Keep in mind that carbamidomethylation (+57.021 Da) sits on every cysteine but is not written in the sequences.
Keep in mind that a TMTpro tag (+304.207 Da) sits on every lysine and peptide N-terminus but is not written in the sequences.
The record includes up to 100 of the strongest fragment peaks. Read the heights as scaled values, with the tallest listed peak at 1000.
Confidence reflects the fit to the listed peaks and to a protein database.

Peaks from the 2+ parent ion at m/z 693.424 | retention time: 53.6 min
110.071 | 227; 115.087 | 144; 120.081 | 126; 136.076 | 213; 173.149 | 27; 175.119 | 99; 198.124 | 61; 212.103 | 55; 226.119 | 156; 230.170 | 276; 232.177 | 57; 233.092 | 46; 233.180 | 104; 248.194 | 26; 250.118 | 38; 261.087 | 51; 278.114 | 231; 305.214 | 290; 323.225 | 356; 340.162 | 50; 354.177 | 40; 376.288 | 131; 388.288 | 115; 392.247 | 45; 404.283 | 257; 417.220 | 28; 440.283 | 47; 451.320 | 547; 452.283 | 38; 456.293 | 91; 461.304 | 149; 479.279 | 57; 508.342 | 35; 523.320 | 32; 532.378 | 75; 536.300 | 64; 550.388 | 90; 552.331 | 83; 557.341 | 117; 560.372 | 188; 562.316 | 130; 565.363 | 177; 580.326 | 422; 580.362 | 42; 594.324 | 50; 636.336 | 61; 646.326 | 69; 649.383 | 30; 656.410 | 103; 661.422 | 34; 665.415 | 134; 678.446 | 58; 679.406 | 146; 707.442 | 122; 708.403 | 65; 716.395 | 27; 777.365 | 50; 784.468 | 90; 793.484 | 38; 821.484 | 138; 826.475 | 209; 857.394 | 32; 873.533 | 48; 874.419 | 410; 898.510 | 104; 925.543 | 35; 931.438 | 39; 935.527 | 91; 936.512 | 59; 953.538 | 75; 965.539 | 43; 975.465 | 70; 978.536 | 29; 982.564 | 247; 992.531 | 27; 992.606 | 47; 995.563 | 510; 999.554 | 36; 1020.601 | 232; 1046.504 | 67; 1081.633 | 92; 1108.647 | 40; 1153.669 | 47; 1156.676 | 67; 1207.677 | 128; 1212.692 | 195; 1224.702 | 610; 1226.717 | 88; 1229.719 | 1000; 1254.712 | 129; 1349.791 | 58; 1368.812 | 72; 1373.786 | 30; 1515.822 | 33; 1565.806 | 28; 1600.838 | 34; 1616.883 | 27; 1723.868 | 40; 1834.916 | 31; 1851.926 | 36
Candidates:
  VGVFNNK, 99%
Modifications: only the fixed ones; Chemical formula: C51[13C]14H106N12[15N]4O16; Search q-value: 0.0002; Order not shown by the fragments: none
Identified fragments: y1+ (451.320), y2+ (565.363), y3+ (679.406), y4+ (826.475), y5+ (925.543), y6+ (982.564), b1+ (404.283), b2+ (461.304), b3+ (560.372), b4+ (707.442), b5+ (821.484), b6+ (935.527), y6-NH3+ (965.539), a1+ (376.288), a3+ (532.378), a5+ (793.484), F immonium (120.081), intact tag (305.214)

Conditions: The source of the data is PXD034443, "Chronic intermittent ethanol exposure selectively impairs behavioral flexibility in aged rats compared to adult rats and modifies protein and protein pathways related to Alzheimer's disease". Species: Rattus norvegicus. Conditions of this sample: material: hippocampus; time: young adult (8 weeks old at start); tmt mix: ethanol gavage and water gavage rats; fraction: 17. Proteins were digested with trypsin. Mass spectrometer: Q Exactive HF.